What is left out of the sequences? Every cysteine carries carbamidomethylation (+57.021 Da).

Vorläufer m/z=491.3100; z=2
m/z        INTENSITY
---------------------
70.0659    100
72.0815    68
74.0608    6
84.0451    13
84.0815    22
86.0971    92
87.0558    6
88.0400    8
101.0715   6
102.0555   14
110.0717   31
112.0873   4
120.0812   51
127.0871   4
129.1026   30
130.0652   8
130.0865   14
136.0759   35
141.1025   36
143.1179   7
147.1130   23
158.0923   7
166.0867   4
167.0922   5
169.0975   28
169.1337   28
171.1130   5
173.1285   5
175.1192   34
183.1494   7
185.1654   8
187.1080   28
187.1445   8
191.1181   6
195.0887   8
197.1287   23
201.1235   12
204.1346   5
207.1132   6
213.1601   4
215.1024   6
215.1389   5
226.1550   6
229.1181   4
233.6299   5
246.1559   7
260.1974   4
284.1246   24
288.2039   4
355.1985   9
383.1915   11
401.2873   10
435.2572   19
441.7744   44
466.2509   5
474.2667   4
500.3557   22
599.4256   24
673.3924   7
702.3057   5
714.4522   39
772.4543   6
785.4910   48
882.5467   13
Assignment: VPADVVLLR [very strong, 99%]
Monoisotopic mass: 980.6019 Da
Neutral mass: 980.605 Da
Order taken from the database: none
What each peak is: 70.0659 = imm P, 86.0971 = imm L/I, 72.0815 = imm V, 785.4910 = y7, 441.7744 = y8^2, 714.4522 = y6, 141.1025 = int(PA-28), 175.1192 = y1, 169.0975 = int(PA), 169.1337 = a2, 187.1080 = int(DV-28), 599.4256 = y5, 284.1246 = int(PAD), 197.1287 = b2, 500.3557 = y4, 882.5467 = y8, 383.1915 = b4, 401.2873 = y3, 355.1985 = a4, 88.0400 = imm D, 185.1654 = int(VL-28), 158.0923 = y1-17, 215.1024 = int(DV), 112.0873 = imm R-17, 213.1601 = int(VL), 288.2039 = y2

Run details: Organisms in this study: Caenorhabditis elegans and Homo sapiens. Digestion: trypsin. Instrument = Q Exactive HF; fragmentation = HCD.